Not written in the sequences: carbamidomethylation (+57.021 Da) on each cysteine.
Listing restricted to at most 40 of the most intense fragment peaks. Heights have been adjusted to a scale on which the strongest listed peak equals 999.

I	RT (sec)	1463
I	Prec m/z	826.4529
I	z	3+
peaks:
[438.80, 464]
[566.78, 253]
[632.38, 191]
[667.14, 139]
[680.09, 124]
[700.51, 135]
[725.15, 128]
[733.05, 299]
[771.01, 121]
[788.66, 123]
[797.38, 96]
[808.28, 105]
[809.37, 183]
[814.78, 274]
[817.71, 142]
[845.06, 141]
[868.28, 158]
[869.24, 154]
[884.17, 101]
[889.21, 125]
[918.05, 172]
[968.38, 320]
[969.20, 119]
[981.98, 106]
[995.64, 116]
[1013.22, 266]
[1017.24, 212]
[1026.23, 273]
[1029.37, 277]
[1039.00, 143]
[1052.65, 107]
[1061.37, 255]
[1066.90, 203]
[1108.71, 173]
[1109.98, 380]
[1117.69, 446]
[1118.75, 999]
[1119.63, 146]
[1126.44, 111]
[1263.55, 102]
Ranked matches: {"LKNADTVTADGKHIELAANIGTPK": 0.99}
Modified residues: none
Calculated monoisotopic mass: 2476.3286 Da
Intensity explained: 50%
Bond coverage: 13 of 23
Protein match: Phosphoenolpyruvate-protein phosphotransferase (C8U37_10192, A0A2T5IR09)
Species: Trichococcus patagoniensis
Order not fixed by the main ion series: L1-K2, N3-A4, V7-D10, G11-K12, L16-A17, A18-N19, G21-T22, P23-K24
Peaks accounted for: 700.51 is y7, 1126.44 is y11, 1263.55 is y12, 632.38 is y12(2+), 725.15 is y14(2+), 918.05 is y18(2+), 968.38 is y19(2+), 1026.23 is y20(2+), 1118.75 is y22(2+), 733.05 is b14(2+), 797.38 is b15(2+), 981.98 is b19(2+), 1039.00 is b20(2+), 1117.69 is b22(2+), 995.64 is y10-H2O, 845.06 is b16-H2O(2+), 1029.37 is b10 or b20-H2O(2+), 1108.71 is b22-H2O(2+) or y11-H2O

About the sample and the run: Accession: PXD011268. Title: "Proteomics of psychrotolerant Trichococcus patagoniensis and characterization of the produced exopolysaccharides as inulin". Sample origin: Trichococcus patagoniensis. The sample: strain: DSM 18806T; material: cells; treatment: growth at 30 °C; extract: French press lysate, in-gel tryptic digest; fraction: gel slice a. Digestion: trypsin. Peptides were fragmented with CID and the spectra were recorded on LTQ Orbitrap. Expect fragment mass errors of up to 0.5 m/z.